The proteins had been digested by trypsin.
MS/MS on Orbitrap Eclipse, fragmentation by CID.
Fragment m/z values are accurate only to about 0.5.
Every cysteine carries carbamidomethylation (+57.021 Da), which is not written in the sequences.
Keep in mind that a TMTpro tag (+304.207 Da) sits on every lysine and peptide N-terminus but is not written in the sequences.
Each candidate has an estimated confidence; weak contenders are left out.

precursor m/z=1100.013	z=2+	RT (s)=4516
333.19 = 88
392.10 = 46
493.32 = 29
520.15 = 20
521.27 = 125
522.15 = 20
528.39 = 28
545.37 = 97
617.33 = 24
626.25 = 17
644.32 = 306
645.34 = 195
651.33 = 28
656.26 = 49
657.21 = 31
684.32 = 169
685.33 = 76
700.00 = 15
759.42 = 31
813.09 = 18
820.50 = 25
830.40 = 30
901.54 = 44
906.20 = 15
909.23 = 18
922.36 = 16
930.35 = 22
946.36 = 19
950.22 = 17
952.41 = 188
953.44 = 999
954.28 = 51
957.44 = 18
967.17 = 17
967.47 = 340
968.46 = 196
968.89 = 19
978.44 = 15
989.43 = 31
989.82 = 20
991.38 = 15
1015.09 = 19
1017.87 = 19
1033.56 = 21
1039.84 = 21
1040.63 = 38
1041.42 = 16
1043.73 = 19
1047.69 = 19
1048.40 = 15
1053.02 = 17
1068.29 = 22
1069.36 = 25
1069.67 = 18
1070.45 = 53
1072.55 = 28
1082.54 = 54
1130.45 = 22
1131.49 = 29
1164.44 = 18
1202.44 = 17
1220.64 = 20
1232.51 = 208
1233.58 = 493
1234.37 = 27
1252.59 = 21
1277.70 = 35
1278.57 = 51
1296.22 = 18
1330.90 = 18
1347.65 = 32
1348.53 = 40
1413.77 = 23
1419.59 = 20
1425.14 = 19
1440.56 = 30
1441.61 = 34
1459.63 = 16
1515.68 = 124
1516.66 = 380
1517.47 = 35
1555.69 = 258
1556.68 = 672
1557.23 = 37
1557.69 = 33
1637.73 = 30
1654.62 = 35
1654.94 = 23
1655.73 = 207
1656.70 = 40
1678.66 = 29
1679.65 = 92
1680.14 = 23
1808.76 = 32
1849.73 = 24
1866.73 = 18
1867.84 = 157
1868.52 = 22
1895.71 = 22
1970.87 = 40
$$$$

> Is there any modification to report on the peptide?
No, none to report.

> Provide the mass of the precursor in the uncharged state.
By the relation M = (m/z − 1.00728) × 2, M is 2198.011 Da.

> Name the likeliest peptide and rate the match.
SEYPADYFYDVPDGTR (confidence 0.99)

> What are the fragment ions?
b6 = 967.47 | y6 = 644.32 | b10 = 1555.69 | y10 = 1232.51 | b6 M+1 = 968.46 | b3 = 684.32 | b2 = 521.27 | y13 = 1515.68 | y5 = 545.37 | y3 = 333.19 | b3 M+1 = 685.33 | a3 = 656.26 | b1 = 392.10 | b11 = 1654.62 | b8 = 1277.70 | b9 M+1 = 1441.61 | y11 = 1347.65 | y7 = 759.42 | b11-17 = 1637.73 | b9 = 1440.56 | y14 = 1678.66 | a2 = 493.32 | y9 = 1069.36 | b7 = 1130.45 | b2 M+1 = 522.15

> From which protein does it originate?
DUF5107 domain-containing protein (KY5_6833, A0A291QJF6), residues 259 to 274.